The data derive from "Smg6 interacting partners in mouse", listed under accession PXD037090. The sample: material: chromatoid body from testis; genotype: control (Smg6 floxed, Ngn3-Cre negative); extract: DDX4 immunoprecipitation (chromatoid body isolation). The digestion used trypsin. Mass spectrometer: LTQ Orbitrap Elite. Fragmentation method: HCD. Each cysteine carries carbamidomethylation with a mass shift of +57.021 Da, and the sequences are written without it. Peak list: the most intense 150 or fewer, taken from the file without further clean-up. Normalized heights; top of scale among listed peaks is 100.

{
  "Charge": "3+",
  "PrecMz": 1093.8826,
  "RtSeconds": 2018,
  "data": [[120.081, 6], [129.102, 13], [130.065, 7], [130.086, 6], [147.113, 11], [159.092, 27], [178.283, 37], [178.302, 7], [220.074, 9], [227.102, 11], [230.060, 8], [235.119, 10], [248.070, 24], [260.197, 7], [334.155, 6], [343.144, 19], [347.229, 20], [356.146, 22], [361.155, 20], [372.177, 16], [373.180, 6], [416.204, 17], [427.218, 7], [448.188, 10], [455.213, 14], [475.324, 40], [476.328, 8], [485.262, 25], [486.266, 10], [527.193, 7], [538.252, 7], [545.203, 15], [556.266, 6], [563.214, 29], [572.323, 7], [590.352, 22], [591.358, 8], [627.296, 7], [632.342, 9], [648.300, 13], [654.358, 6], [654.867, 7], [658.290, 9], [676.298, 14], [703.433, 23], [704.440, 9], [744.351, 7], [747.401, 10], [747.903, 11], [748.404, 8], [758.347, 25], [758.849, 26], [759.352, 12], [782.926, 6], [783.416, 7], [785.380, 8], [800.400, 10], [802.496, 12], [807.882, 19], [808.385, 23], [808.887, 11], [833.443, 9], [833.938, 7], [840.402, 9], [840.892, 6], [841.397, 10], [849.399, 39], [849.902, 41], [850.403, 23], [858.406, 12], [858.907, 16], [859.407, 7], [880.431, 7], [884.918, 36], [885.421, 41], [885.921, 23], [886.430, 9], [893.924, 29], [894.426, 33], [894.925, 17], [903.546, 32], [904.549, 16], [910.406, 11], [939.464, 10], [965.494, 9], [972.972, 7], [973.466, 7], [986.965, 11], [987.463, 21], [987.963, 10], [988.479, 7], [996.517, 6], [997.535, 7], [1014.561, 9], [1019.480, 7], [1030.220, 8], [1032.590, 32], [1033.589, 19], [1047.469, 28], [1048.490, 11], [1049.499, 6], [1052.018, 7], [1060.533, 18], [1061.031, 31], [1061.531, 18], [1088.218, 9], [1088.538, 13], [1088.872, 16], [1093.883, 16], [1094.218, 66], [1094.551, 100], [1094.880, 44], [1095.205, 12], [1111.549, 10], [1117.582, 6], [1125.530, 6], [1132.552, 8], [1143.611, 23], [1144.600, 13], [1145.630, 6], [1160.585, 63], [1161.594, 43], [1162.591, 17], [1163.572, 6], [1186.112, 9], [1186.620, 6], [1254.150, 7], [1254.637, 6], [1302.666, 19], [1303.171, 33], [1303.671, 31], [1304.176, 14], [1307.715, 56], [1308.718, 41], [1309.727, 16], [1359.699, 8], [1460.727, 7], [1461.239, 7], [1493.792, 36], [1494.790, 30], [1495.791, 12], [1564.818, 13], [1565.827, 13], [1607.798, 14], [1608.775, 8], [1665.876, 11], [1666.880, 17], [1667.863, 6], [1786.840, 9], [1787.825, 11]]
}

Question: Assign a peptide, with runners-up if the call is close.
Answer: {"CSLSDIPHHIPEEVTAWFQETVLDKSLK": "very high"}

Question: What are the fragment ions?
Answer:
120.081	immonium F
129.102	y1-H2O+
130.086	y1-NH3+
147.113	y1+
159.092	immonium W
220.074	a2+
227.102	internal PE
230.060	b2-H2O+
235.119	internal PH
248.070	b2+
260.197	y2+
334.155	internal WF
343.144	b3-H2O+
347.229	y3+
356.146	internal PEE
361.155	b3+
372.177	internal PHH
373.180	internal PHH isotope
448.188	b4+
455.213	internal PEEV
475.324	y4+
476.328	y4+ isotope
485.262	internal IPHH
486.266	internal IPHH isotope
545.203	b5-H2O+
563.214	b5+
572.323	y10-NH3++
590.352	y5+
591.358	y5+ isotope
627.296	internal PEEVTA
648.300	a6+
654.358	y11++
658.290	b6-H2O+
676.298	b6+
703.433	y6+
704.440	y6+ isotope
747.401	y12++
747.903	y12++ isotope
748.404	y12++ 2nd isotope
758.347	b13++
758.849	b13++ isotope
759.352	b13++ 2nd isotope
782.926	y13++
802.496	y7+
807.882	b14++
808.385	b14++ isotope
808.887	b14++ 2nd isotope
833.443	y14++
833.938	y14++ isotope
849.399	b15-H2O++
849.902	b15-H2O++ isotope
850.403	b15-H2O++ 2nd isotope
858.406	b15++
858.907	b15++ isotope
859.407	b15++ 2nd isotope
884.918	b16-H2O++
885.421	b16-H2O++ isotope
885.921	b16-H2O++ 2nd isotope
886.430	b16-H2O++ 3rd isotope
893.924	b16++
894.426	b16++ isotope
894.925	b16++ 2nd isotope
903.546	y8+
904.549	y8+ isotope
910.406	b8+
986.965	b17++
987.463	b17++ isotope
987.963	b17++ 2nd isotope
1032.590	y9+
1033.589	y9+ isotope
1047.469	b9+
1060.533	y18++
1061.031	y18++ isotope
1061.531	y18++ 2nd isotope
1088.218	p-NH3+++
1093.883	p+++
1143.611	y10-NH3+
1254.150	y21++
1302.666	y22++
1303.171	y22++ isotope
1303.671	y22++ 2nd isotope
1304.176	y22++ 3rd isotope
1307.715	y11+
1308.718	y11+ isotope
1309.727	y11+ 2nd isotope
1493.792	y12+
1494.790	y12+ isotope
1495.791	y12+ 2nd isotope
1564.818	y13+
1565.827	y13+ isotope
1665.876	y14+
1666.880	y14+ isotope
1786.840	b16+

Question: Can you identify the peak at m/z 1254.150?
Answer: It is y21++ at m/z 1254.150: the last 21 residues (HHIPEEVTAWFQETVLDKSLK), charge 2+.